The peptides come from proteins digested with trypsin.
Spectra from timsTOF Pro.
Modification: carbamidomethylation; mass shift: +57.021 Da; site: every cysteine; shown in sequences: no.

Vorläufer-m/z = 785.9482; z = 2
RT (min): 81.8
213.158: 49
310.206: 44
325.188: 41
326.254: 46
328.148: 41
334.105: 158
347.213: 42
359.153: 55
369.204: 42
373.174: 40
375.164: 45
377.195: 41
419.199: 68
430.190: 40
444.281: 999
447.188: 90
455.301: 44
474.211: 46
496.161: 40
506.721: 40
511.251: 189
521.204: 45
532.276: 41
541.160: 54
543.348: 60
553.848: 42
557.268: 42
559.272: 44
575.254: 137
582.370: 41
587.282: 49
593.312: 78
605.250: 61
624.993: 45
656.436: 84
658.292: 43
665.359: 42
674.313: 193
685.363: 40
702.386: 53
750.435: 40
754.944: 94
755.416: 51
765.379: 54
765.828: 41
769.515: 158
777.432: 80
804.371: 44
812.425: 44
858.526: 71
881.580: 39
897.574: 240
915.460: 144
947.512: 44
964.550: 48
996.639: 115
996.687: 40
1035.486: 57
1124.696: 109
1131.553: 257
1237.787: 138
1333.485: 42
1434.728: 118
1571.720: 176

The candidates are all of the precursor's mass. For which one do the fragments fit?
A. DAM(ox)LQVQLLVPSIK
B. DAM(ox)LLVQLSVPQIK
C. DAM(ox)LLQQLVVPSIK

Option A. Matched b and y ions stand at 13 for A, 4 for B and 6 for C.

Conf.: almost certain, 99%
Fragment ions: 444.281 is y4; 543.348 is y5; 656.436 is y6; 769.515 is y7; 897.574 is y8; 996.639 is y9; 1124.696 is y10; 1237.787 is y11; 334.105 is b3; 447.188 is b4; 575.254 is b5; 674.313 is b6; 915.460 is b8; 553.848 is y10-H2O^2+; 511.251 is b5-CH4SO; 777.432 is precursor-NH3^2+; 213.158 is int LV